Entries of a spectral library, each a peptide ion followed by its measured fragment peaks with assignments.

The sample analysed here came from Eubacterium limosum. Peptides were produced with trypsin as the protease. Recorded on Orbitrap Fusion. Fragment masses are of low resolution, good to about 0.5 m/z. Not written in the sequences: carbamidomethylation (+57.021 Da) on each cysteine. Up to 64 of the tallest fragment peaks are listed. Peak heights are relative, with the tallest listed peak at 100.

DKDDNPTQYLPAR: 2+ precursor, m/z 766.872
343.23 5 y3+
358.92 1
456.23 2
474.22 2
509.20 2
571.25 2 b5-NH3+
619.43 5 y5+
628.64 2
635.23 2
643.81 2
664.30 2
671.79 1
674.69 100
675.64 5
678.92 2
680.87 4
687.69 2
692.81 2
693.69 2
696.13 2
697.23 3
701.84 3
705.87 2
709.59 4 y12++
713.52 12
714.51 22
715.78 5
716.62 2
717.87 1
718.62 2
726.49 28
727.36 4
728.42 1
731.35 13
732.16 7
734.24 1
735.44 4
739.52 7
741.80 3
744.70 4
745.68 3
748.64 5
749.30 4
752.07 3
754.68 4
757.87 14 precursor-H2O++
758.58 4
808.70 2
846.34 2
848.51 2 y7+
915.33 2
945.51 15 y8+
946.36 4 y8+ isotope
986.83 2
1011.62 14
1012.73 3
1059.51 3
1060.54 3
1157.31 2
1174.57 4 y10+
1190.55 2 b10+
1191.61 2 b10+ isotope
1289.48 3 y11+
1290.50 2 y11+ isotope
Assignment confidence: 99%

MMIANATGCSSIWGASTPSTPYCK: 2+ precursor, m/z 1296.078
567.24 27 y4+
568.26 9 y4+ isotope
668.31 5 y5+
852.38 100 y7+
853.39 39 y7+ isotope
854.45 8
953.40 19 y8+
954.45 11 y8+ isotope
1040.43 37 y9+
1041.44 16 y9+ isotope
1108.74 8 y21++
1111.49 12 y10+
1112.50 4 y10+ isotope
1168.51 42 y11+
1169.56 23 y11+ isotope
1170.63 7
1202.47 6
1219.48 10 b12-H2O+
1220.46 9
1237.50 15 b12+
1238.50 10 b12+ isotope
1239.54 4
1243.72 4
1269.98 6
1275.75 4
1278.27 22
1279.28 5
1354.53 42 y12+
1355.55 31 y12+ isotope
1356.61 9
1388.64 5
1405.50 9 b13-H2O+
1406.54 9 b13-NH3+
1407.56 5 b13-NH3+ isotope
1423.61 19 b13+
1424.61 13 b13+ isotope
1467.70 5 y13+
1468.80 5 y13+ isotope
1533.57 7 b15-H2O+
1534.61 13 b15-NH3+
1535.67 5 b15-NH3+ isotope
1551.69 17 b15+
1552.62 12 b15+ isotope
1554.71 7 y14+
1555.67 5 y14+ isotope
1621.65 7 b16-NH3+
1638.62 11 b16+
1639.66 7 b16+ isotope
1641.68 9 y15+
1642.71 9 y15+ isotope
1703.68 9
1704.69 9
1705.73 6
1721.70 26 b17-H2O+
1722.67 28
1723.66 13
1739.65 32 b17+
1740.72 20 b17+ isotope
1741.63 8
1801.76 4 y16+
1858.74 13 y17+
1859.71 10 y17+ isotope
1959.69 8 y18+
1960.73 5 y18+ isotope
Assignment confidence: 99%

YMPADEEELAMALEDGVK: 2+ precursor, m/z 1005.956
418.29 2 y4+
565.22 2
660.35 3 y6+
707.35 1 b6+
713.39 1
714.43 1
731.46 6 y7+
785.70 1
836.30 1
849.95 2
859.15 100 y16++
859.93 5
861.02 1
862.64 8 y8+
863.46 3 y8+ isotope
880.66 2
933.58 5 y9+
948.60 1
982.38 1
986.43 3
997.34 2
1046.58 3 y10+
1047.67 2 y10+ isotope
1078.50 2 b9+
1149.61 5 b10+
1150.57 1 b10+ isotope
1167.64 2
1170.67 2
1175.70 3 y11+
1206.87 1
1280.56 6 b11+
1281.49 1 b11+ isotope
1298.62 2
1299.91 1
1304.73 1
1333.73 1
1351.58 3 b12+
1352.73 2 b12+ isotope
1402.57 1
1414.84 1
1433.74 3 y13+
1434.71 1 y13+ isotope
1464.87 2
1716.83 4 y16+
1865.00 5 b17+
1865.95 1 b17+ isotope
Assignment confidence: 99%

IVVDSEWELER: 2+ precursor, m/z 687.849
213.23 11 b2+
304.27 5 y2+
312.30 4 b3+
417.33 7 y3+
427.44 4 b4+
546.36 8 y4+
557.27 3
558.23 6
572.92 3
582.05 16 y9++
595.26 100
596.45 4
614.42 13
615.24 3
616.34 3
621.13 3
629.77 3
631.24 2
638.44 3
642.75 2
643.41 4 b6+
644.91 5
651.22 3
652.38 8
653.95 58
654.81 11
655.72 3
660.16 8
661.03 7
664.24 5
665.09 19
666.12 2
666.74 2
670.49 3
674.01 18
674.88 9
676.03 5
676.92 4
678.75 31 precursor-H2O++
679.49 25
714.13 5
732.38 11 y5+
733.40 5 y5+ isotope
735.82 2
829.61 4 b7+
830.43 3 b7+ isotope
843.94 2
861.46 5 y6+
892.12 40
893.15 19
948.51 9 y7+
949.52 3 y7+ isotope
958.49 3 b8+
1063.53 19 y8+
1064.53 9 y8+ isotope
1071.65 4 b9+
1072.90 2
1144.65 3 y9-H2O+
1162.57 36 y9+
1163.54 22 y9+ isotope
1200.57 4 b10+
1201.48 2 b10+ isotope
1228.50 3
1258.84 2
Assignment confidence: 99%

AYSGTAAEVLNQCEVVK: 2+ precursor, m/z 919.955
474.36 13 y4+
604.41 18
634.32 19 y5+
731.65 14
733.05 12
751.13 14
752.04 13
779.79 12
785.45 11
797.73 44
829.12 10
832.22 22
844.28 10
850.31 35 b9+
851.13 28
857.87 11
859.29 18
860.35 14
867.93 24
874.61 12
876.33 100 y7+
877.31 43 y7+ isotope
884.72 98 y16++
885.59 68
889.49 14
893.63 15
897.71 30
899.09 11
901.97 48
903.22 14
904.21 14
909.14 19
911.08 25 precursor-H2O++
912.03 15
945.34 33
954.36 11
963.50 29 b10+
989.58 65 y8+
1041.54 15
1042.40 12
1088.53 30 y9+
1089.69 24 y9+ isotope
1164.63 14
1165.40 12
1205.39 12
1213.30 12
1217.59 40 y10+
1218.54 19 y10+ isotope
1237.80 13
1253.50 20
1288.64 40 y11+
1289.55 22 y11+ isotope
1297.73 17
1315.58 16
1359.72 17 y12+
1360.56 13 y12+ isotope
1495.56 10
1502.78 10
1503.84 12
1576.69 14 b15-NH3+
1593.50 17
1676.72 18
1692.68 33 b16+
1693.65 19 b16+ isotope
Assignment confidence: 99%